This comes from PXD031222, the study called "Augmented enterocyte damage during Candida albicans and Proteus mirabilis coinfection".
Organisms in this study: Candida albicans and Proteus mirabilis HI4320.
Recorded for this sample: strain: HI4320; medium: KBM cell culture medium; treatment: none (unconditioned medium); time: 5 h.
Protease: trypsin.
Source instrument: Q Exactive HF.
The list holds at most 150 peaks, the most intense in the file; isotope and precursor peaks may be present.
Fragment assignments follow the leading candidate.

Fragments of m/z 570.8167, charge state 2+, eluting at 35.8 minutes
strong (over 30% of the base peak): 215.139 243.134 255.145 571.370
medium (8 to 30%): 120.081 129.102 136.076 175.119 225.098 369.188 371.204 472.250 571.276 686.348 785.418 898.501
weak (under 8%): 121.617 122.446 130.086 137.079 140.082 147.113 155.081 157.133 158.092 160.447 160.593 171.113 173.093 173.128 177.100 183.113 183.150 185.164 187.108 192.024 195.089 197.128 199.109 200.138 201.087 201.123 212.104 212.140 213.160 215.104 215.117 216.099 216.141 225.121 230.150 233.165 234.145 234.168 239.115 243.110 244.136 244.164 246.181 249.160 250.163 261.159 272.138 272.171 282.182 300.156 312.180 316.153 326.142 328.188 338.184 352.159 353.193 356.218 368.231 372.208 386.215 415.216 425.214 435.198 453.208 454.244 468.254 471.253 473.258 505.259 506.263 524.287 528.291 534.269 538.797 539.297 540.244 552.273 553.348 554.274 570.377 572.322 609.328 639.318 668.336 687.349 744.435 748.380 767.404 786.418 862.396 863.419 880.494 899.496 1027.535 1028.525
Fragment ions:
147.11 → y1 +K
234.15 → y2 +S
371.20 → y3 +H
472.25 → y4 +T
686.35 → y6 +DV
785.42 → y7 +V
898.50 → y8 +I
1027.54 → y9 +E
243.13 → b2 +IE
356.22 → b3 +I
454.24 → b8++
129.10 → y1-H2O
130.09 → y1-NH3
353.19 → y3-H2O
668.34 → y6-H2O
767.40 → y7-H2O
880.49 → y8-H2O
225.12 → b2-H2O
215.14 → a2
173.13 → internal VT-CO
183.11 → internal VT-H2O
185.16 → internal IV-CO
187.11 → internal VD-CO
201.12 → internal VT
213.16 → internal IV
215.10 → internal VD
225.10 → internal HS
239.12 → internal TH
316.15 → internal DVT
328.19 → internal IVD
338.18 → internal VTH
415.22 → internal VDVT
425.21 → internal VTHS
453.21 → internal DVTH
216.14 → a2 13C
244.14 → b2 13C
372.21 → y3 13C
473.26 → y4 13C
687.35 → y6 13C
786.42 → y7 13C
Peptide matches:
- IEIVDVTHSK - firm
Formula: C50H85N13O17 | Precursor error: +0.2 ppm | Intensity explained: 46% | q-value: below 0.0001 | Residues whose order the peaks leave open: D5-V6